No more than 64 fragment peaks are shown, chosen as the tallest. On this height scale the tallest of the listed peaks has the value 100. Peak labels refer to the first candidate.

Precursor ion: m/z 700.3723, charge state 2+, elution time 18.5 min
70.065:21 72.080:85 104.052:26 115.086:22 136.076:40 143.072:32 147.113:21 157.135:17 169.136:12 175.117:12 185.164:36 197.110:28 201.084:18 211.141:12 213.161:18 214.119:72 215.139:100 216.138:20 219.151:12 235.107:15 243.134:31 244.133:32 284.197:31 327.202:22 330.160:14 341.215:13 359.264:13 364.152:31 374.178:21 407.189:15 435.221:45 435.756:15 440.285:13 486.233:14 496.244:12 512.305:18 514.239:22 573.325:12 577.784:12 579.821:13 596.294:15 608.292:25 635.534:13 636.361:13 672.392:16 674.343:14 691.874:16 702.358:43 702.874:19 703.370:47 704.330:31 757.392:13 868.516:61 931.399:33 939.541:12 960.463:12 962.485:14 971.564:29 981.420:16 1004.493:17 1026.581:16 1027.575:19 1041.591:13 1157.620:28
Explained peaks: 147.113 = y1, 573.325 = y5, 672.392 = y6, 868.516 = y8, 939.541 = y9, 1026.581 = y10, 1157.620 = y11, 243.134 = b2, 374.178 = b3, 514.239 = b5-H2O, 215.139 = a2, 691.874 = precursor-NH3++, 70.065 = P immonium, 72.080 = V immonium, 104.052 = M immonium
Peptide: EIMSAPVVTVEPK
ID confidence: confident, 99%
Could also be: none
Modified residues: none
Calculated monoisotopic mass: 1398.7429 Da
Error: -9.1 ppm
Bonds covered: 7 of 12
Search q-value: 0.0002
Source protein: CBS domain-containing protein (PP_0202, Q88RD0)
Organism: Pseudomonas putida
Observed mass: 1398.730 Da
Stretches of unproven order: E1-I2, P6-V7, T9-P12
Probably mixed in: VNLLDENNELVK, charge 2, m/z 700.37; its peaks: 214.119 = b2, 327.202 = b3, 359.264 = y3, 440.285 = b4, 960.463 = y8

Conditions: The biological material was derived from Pseudomonas putida KT2440. Recorded for this sample: strain: KT2440; material: cell pellet; time: 10 hours. Enzymatic digestion was performed using trypsin. Mass spectrometer used: 6550 iFunnel Q-TOF LC/MS.